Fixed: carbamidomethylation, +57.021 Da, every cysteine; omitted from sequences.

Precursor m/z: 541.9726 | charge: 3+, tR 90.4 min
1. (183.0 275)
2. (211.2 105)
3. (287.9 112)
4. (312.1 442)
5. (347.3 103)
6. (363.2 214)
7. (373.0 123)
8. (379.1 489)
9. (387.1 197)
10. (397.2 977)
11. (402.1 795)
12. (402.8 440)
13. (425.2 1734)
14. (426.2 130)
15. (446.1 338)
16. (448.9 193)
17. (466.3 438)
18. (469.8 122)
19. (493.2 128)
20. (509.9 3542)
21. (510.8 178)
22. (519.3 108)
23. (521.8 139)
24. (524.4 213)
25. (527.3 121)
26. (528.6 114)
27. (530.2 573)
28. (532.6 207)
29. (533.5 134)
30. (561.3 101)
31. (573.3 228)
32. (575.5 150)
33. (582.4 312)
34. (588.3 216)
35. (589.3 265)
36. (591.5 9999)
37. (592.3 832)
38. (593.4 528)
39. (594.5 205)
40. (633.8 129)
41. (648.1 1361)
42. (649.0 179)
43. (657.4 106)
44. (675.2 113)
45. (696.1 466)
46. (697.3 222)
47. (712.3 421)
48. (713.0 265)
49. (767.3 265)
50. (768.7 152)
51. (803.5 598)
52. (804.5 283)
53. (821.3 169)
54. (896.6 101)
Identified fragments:
183.0	b2-H2O
312.1	b3-H2O
425.2	b4-H2O
426.2	b4-H2O iso1
466.3	y8 2+
509.9	y9 2+
588.3	b5-H2O
591.5	y10 2+
648.1	y11 2+
712.3	y12 2+
803.5	y7
804.5	y7 iso1
Best match: EAEIYSKPIFVTVK
Reliability: firm
Mods: none | Chemical formula: C77H122N16O22 | Precursor error: +2.5 ppm | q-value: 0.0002 | Precursor neutral mass: 1622.896 Da

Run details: Species sampled: Canis lupus familiaris. The proteins were cleaved with trypsin. MS/MS acquired on LTQ Orbitrap Elite. Expect fragment mass errors of up to 0.5 m/z.